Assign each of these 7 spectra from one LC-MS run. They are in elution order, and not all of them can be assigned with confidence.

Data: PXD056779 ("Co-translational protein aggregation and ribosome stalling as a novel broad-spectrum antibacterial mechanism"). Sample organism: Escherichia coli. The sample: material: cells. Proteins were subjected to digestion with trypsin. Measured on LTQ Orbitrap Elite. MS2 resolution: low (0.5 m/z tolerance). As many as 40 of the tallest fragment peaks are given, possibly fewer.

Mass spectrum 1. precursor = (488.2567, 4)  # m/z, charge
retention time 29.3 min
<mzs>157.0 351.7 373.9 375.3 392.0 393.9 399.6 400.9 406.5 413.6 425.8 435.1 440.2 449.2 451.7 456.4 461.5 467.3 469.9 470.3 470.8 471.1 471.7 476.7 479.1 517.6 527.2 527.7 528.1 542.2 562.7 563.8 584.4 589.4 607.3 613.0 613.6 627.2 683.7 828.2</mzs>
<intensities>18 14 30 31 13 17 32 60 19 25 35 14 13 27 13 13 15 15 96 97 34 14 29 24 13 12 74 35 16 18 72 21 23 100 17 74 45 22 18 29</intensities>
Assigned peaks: 469.9 y9^2, 527.2 y10^2 +N[Deamidated], 562.7 y11^2 +A, 627.2 y12^2 +E, 683.7 y13^2 +L, 456.4 y13^3, 589.4 y16^3 +NRE, 613.0 y17^3 +A, 584.4 b5, 449.2 b8^2 +LEA
Sequence: IANRELEAN[Deamidated]GKVGATYSR
Chance of being right: 90%
Chemical formula: C82H136N26O29
Calculated monoisotopic mass: 1948.9967 Da
Matched intensity: 40%
Source protein: DNA-directed RNA polymerase subunit beta' (rpoC, P0A8T8)

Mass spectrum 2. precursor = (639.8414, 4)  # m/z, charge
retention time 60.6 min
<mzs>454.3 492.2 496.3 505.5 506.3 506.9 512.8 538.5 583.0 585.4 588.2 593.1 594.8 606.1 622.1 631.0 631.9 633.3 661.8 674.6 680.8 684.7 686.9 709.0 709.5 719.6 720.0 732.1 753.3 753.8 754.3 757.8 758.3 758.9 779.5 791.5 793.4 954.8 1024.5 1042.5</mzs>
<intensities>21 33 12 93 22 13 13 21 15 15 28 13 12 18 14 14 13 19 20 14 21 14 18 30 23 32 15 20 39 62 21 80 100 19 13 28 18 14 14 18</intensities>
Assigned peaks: 779.5 y7, 709.5 y13^2, 758.3 y14^2 +P, 719.6 y20^3, 753.3 y21^3 +T, 1042.5 b10, 1024.5 b10-18
Sequence: AN[Deamidated]ITVNKNSVPNDPKSPFVTSGIR
Chance of being right: 30%
Competing matches: ANITVNKN[Deamidated]SVPNDPKSPFVTSGIR [25%]; ANITVN[Deamidated]KNSVPNDPKSPFVTSGIR [25%]
These differ only in where the modification sits.
Source protein: Serine hydroxymethyltransferase (glyA, Q8XA55)

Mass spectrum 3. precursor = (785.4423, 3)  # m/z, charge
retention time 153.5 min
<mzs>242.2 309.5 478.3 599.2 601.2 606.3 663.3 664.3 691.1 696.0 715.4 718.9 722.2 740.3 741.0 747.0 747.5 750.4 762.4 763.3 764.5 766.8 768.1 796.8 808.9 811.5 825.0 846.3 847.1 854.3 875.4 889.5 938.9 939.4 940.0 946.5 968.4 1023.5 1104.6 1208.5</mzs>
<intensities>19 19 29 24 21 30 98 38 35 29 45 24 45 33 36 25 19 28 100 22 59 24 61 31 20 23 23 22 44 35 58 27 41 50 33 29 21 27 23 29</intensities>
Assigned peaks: 478.3 y4, 606.3 y5 +Q, 663.3 y6 +G, 762.4 y7 +V, 875.4 y8 +I, 946.5 y9 +A, 808.9 y16^2, 740.3 b15^2, 796.8 b16^2 +I, 846.3 b17^2 +V, 939.4 b19^2 +GQ, 1023.5 b21^2 +PA, 1104.6 b22^2 +Y, 696.0 b14-18^2, 664.3 y6 iso1, 763.3 y7 iso1
Sequence: AVQDVILKN[Deamidated]GALNAAIVGQPAYK
Chance of being right: 70%
Competing matches: AVQDVILKNGALN[Deamidated]AAIVGQPAYK [15%]
These differ only in where the modification sits.
Source protein: Bifunctional aldehyde-alcohol dehydrogenase AdhE (adhE, P0A9Q8)

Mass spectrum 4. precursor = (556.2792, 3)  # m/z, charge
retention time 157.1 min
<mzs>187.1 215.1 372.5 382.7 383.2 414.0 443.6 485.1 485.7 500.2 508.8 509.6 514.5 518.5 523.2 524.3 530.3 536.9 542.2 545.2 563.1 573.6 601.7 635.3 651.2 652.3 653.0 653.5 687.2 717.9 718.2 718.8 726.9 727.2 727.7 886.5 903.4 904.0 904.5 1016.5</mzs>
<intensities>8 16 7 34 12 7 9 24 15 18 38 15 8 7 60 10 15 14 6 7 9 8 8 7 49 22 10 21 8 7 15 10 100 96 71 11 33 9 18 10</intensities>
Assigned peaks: 523.2 y5, 651.2 y6 +Q, 382.7 y7^2 +I, 726.9 y13^2, 485.1 y13^3, 215.1 b2 +DV, 903.4 b8, 1016.5 b9 +I, 508.8 b9^2, 601.7 b11^2 +QG, 687.2 b13^2 +N[Deamidated]G, 717.9 y13-18^2, 187.1 a2, 443.6 b8-18^2 or b8-17^2, 524.3 y5 iso1, 652.3 y6 iso1
Sequence: DVFVHFSAIQGN[Deamidated]GFK
Chance of being right: 98%
Chemical formula: C78H111N19O22
Calculated monoisotopic mass: 1665.8151 Da
Matched intensity: 51%
Source protein: Cold shock-like protein CspC (cspC, P0A9Y8)

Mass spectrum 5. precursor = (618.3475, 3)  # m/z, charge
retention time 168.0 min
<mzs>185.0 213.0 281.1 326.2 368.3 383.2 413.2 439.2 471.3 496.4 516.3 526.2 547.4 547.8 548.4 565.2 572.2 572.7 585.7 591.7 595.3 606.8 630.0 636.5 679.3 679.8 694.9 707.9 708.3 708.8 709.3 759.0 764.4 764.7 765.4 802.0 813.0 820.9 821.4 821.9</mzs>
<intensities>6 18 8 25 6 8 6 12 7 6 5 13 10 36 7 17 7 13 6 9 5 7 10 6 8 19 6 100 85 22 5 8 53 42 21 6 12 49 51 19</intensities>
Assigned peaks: 572.7 y10^2, 630.0 y11^2 +N[Deamidated], 679.8 y12^2 +V, 707.9 y13^2 +G, 764.4 y14^2 +L, 821.4 y15^2 +I, 547.8 y15^3, 213.0 b2 +VL, 326.2 b3 +I, 439.2 b4 +L, 496.4 b5 +G, 595.3 b6 +V, 185.0 a2
Sequence: VLILGVN[Deamidated]GFIGNHLTER
Chance of being right: 25%
Competing matches: VLILGVNGFIGN[Deamidated]HLTER [15%]
These differ only in where the modification sits.

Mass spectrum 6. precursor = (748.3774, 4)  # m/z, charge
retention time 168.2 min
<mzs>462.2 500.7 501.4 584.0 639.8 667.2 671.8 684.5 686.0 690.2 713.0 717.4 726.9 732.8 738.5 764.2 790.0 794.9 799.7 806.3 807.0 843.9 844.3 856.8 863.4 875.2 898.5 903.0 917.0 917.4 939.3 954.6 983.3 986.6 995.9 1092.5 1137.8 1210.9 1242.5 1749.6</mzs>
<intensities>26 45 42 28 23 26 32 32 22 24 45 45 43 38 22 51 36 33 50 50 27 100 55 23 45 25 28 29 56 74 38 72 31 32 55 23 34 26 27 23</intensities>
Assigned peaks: 717.4 y6, 500.7 y8^2 +PW, 732.8 y12^2, 806.3 y13^2 +F, 875.2 y14^2 +H, 584.0 y14^3, 983.3 y16^2 +SE, 843.9 y21^3, 917.0 y23^3 +GY, 954.6 y24^3 +L, 462.2 b4, 690.2 b12^2, 863.4 b15^2 +FAE, 995.9 b17^2 +YT, 1210.9 b20^2 +PWF, 790.0 b14-18^2, 986.6 b17-18^2, 939.3 y15^2 or b24^3
Sequence: KLGYFVTESSEHFAEYTPWFIKPGR with an M+1 precursor
Chance of being right: 99%
Chemical formula: C143H201N33O38
Calculated monoisotopic mass: 2988.4810 Da
Matched intensity: 50%
Source protein: Alpha-galactosidase (melA, P06720)

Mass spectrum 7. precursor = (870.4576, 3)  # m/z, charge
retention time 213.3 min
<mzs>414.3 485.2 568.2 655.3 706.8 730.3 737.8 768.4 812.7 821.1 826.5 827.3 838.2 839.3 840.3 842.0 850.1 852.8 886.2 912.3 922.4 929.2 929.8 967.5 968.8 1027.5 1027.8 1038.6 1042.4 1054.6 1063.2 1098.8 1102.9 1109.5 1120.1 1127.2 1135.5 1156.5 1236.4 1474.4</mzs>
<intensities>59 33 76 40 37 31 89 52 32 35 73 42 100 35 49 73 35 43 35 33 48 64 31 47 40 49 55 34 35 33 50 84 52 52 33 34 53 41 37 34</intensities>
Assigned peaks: 414.3 y4, 485.2 y5 +A, 655.3 y7 +VA, 768.4 y8 +L, 967.5 y11 +GAA, 1038.6 y12 +A, 1135.5 y13 +P, 568.2 y13^2, 929.8 y19^2, 737.8 b12^2, 850.1 b15^2 +PAG, 886.2 b16^2 +A, 1027.8 b19^2 +ALV, 1063.2 b20^2 +A, 1098.8 b21^2 +A, 1127.2 b22^2 +G
Sequence: LFIDN[Deamidated]FDKYTDTPAGAALVAAGPKL
Chance of being right: 85%
Chemical formula: C121H185N27O37
Calculated monoisotopic mass: 2608.3425 Da
Matched intensity: 42%
Source protein: Phosphoenolpyruvate carboxykinase (ATP) (pckA, Q8X733)